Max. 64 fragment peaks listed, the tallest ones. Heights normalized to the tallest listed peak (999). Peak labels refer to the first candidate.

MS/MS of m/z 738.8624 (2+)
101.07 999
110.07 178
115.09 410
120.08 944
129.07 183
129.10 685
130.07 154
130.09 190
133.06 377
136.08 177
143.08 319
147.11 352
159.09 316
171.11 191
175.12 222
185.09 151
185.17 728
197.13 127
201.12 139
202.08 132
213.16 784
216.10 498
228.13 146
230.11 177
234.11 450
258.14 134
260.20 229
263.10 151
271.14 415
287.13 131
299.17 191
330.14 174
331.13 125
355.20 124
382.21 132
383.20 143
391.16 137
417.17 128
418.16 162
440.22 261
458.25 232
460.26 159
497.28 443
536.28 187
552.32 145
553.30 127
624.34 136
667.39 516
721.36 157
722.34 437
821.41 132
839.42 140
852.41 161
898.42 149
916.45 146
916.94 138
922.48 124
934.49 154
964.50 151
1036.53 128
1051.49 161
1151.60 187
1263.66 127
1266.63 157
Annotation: [(133.06, "y1 +N"), (234.11, "y2 +T"), (230.11, "b2 +QT"), (287.13, "b3 +G"), (216.10, "y2-H2O"), (330.14, "y3-H2O"), (331.13, "y3-NH3"), (417.17, "y4-H2O"), (418.16, "y4-NH3"), (382.21, "b4-H2O"), (383.20, "b4-NH3"), (440.22, "b5-NH3"), (552.32, "b6-H2O"), (553.30, "b6-NH3"), (839.42, "b9-NH3"), (101.07, "a1"), (228.13, "int GLG"), (159.09, "W immonium")]
Possible peptides: {"QTGLGLTQGWSNTN": "80%"}
Measured neutral mass: 1475.710 Da

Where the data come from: Species of origin: Saccharomyces cerevisiae. The sample: material: mitochondria; genotype: wild type; method: Orbitrap Exploris 480, DDA positive mode. For digestion, trypsin was used. Fragmentation was done with HCD.